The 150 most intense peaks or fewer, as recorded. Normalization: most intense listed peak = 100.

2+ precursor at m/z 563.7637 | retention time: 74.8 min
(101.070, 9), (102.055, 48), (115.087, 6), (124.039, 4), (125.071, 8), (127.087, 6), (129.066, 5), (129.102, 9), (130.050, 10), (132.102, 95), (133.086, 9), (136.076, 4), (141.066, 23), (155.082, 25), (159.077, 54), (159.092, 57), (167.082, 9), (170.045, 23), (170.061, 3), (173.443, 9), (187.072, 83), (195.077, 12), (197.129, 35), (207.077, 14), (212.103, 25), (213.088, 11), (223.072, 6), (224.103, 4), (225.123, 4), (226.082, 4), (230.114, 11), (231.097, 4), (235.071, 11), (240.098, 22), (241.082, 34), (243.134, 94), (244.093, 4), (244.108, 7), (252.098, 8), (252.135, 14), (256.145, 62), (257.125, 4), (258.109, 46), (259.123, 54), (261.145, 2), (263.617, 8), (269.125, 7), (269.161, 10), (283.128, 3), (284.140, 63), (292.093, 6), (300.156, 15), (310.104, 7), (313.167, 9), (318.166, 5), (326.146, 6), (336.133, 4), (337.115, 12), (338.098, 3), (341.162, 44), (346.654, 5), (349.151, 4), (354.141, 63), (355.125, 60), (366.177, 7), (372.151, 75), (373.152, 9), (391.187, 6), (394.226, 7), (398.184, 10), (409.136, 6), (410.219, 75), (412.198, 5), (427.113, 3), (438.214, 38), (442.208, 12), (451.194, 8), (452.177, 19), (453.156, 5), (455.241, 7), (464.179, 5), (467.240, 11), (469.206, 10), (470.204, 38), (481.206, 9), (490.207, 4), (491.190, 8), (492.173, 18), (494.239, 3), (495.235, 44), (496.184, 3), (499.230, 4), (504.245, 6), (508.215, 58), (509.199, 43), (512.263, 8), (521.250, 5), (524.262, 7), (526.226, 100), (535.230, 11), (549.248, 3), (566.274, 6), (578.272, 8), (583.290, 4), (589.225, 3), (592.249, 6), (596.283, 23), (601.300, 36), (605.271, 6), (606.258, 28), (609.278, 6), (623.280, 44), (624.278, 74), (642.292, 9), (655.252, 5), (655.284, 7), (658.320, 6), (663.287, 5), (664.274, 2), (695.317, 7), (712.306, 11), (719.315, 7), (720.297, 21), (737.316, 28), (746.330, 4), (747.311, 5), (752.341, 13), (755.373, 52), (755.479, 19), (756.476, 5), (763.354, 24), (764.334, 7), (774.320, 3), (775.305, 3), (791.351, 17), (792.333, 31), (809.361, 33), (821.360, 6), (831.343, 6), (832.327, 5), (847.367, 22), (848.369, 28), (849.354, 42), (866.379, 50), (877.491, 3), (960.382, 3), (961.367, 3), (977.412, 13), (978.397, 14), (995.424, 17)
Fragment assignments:
mz,ion
101.070,a1
102.055,immonium E
127.087,PG-CO internal
132.102,y1
155.082,PG internal
159.077,GE-CO internal
159.092,immonium W
187.072,GE internal
212.103,NP internal
226.082,EN-H2O internal
230.114,a2
240.098,b2-H2O
241.082,b2-NH3
243.134,y2-H2O
244.093,EN internal
244.108,WG internal
252.135,PGP internal
256.145,PW-CO internal
258.109,b2
261.145,y2
269.125,NPG internal
284.140,PW internal
300.156,y3-H2O
318.166,y3
341.162,GPW internal
354.141,b3-H2O
355.125,b3-NH3
366.177,NPGP internal
372.151,b3
373.152,WGE internal
398.184,GPWG internal
438.214,PGPW internal
451.194,b4-H2O
452.177,b4-NH3
469.206,b4
470.204,PWGE internal
495.235,PGPWG internal
504.245,y4
508.215,b5-H2O
509.199,b5-NH3
526.226,b5
583.290,y5-H2O
601.300,y5
605.271,b6-H2O
606.258,b6-NH3
623.280,b6
624.278,PGPWGE internal
658.320,y6
755.373,y7
791.351,b7-H2O
792.333,b7-NH3
809.361,b7
848.369,b8-H2O
849.354,b8-NH3
866.379,b8
977.412,b9-H2O
978.397,b9-NH3
995.424,b9
Possible sequences:
1. QENPGPWGEL [99%]
Modifications: none
Chemical formula: C50H71N13O17
Calculated mass: 1125.5091 Da
Matched intensity: 69%
Cleavages seen: 8 of 9
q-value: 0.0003
Taxon: Homo sapiens
Measured neutral mass: 1125.513 Da

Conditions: organism=Homo sapiens. Cryomilled cells lysed in IGEPAL buffer; HLA-I complexes captured with W6/32 antibody, eluted with 10% acetic acid, RP-HPLC fractionated into 48 fractions concatenated to 10; nanoLC C18 Orbitrap Fusion DDA, HCD, no enzyme. Digestion protocol: none (no protease). MS instrument: Orbitrap Fusion.